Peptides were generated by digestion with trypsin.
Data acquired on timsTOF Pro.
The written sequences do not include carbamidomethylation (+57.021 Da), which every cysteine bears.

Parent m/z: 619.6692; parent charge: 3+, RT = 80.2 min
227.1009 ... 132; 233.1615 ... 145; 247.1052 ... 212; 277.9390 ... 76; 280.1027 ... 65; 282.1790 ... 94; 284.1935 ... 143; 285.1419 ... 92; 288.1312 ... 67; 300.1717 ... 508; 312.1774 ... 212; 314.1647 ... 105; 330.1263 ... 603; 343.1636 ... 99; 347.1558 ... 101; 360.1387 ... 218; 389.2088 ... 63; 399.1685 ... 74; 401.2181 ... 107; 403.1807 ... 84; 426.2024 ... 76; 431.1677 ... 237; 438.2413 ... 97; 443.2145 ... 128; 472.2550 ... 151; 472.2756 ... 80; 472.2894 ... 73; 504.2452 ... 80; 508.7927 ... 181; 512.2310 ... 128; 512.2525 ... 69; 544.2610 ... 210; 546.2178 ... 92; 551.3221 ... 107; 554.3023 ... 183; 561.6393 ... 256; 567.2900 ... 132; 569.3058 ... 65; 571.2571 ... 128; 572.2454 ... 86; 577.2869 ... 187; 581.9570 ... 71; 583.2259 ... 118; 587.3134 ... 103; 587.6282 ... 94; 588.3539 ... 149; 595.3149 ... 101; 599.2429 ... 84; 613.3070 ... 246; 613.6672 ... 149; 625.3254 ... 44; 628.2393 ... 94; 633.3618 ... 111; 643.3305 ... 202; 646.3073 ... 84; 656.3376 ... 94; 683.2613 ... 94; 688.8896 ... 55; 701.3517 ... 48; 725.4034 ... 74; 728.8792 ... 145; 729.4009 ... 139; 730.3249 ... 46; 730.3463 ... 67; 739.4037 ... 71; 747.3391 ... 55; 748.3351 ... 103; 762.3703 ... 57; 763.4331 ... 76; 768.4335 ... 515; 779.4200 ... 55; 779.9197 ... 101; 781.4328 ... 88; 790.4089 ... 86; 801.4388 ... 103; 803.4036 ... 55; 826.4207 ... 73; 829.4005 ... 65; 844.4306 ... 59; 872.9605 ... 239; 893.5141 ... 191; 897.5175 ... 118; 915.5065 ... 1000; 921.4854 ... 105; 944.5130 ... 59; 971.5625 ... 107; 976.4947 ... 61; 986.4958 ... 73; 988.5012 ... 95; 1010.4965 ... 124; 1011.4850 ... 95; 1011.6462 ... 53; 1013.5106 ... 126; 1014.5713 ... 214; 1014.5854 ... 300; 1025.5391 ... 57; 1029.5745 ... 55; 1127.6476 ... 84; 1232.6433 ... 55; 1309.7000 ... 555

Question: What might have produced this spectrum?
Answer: {"IWTEEAIVFITELHR": "99%"}

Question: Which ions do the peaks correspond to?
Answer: 312.1774 [y2] | 554.3023 [y4] | 768.4335 [y6] | 915.5065 [y7] | 1014.5713 [y8] | 1127.6476 [y9] | 728.8792 [y12^2] | 779.4200 [y13^2] | 300.1717 [b2] | 401.2181 [b3] | 730.3463 [b6] | 512.2525 [b4-18] | 613.6672 [precursor-18^3] | 330.1263 [int EEA] | 360.1387 [int TEE] | 443.2145 [int EEAI] | 546.2178 [int WTEE] | 779.9197 [y13^2 M+1]

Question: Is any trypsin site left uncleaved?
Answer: None present.

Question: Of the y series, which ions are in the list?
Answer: y2, y4, y6, y7, y8, y9, y12 and y13.